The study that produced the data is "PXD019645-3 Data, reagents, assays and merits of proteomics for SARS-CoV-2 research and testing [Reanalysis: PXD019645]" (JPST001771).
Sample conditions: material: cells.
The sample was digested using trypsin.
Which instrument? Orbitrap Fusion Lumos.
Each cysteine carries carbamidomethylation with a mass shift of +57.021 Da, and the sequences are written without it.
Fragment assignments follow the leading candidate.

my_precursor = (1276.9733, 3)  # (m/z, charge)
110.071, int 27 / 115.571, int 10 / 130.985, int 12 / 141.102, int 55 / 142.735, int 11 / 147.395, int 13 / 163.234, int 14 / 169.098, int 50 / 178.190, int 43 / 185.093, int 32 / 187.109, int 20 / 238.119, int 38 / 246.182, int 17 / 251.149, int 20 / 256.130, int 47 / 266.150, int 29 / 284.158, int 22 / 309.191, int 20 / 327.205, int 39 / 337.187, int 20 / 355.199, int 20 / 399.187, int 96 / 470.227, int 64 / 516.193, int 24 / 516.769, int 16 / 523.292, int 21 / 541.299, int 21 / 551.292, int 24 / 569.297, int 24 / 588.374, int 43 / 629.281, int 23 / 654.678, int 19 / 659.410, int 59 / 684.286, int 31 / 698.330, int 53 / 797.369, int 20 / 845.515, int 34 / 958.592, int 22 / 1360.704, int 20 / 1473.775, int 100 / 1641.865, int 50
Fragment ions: y(2) +VK (246.18), y(5) +TQI (588.37), y(6) +A (659.41), y(8) +SV (845.52), y(9) +L (958.59), y(14) (1473.78), y(16) +PA (1641.87), b(2) +AP (169.10), b(3) +S (256.13), b(4) +V (355.20), b(5) +D (470.23), b(6) +V (569.30), b(7) +E (698.33), b(3)-18 (238.12), b(4)-18 (337.19), b(6)-18 (551.29), a(2) (141.10), a(4) (327.21), a(6) (541.30), internal PS (185.09), internal SV (187.11), internal HL (251.15), internal PAP (266.15), internal PSVD (399.19), internal PSSED (516.19), internal PSSEDL (629.28), imm(H) (110.07)
Hits:
  APSVDVEMTSYCLLAHLTAQPAPSSEDLSVATQIVK | 0.90
PTMs: only the fixed ones
Molecular formula: C166H270N42O57S2
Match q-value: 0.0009
Neutral mass: 3827.898 Da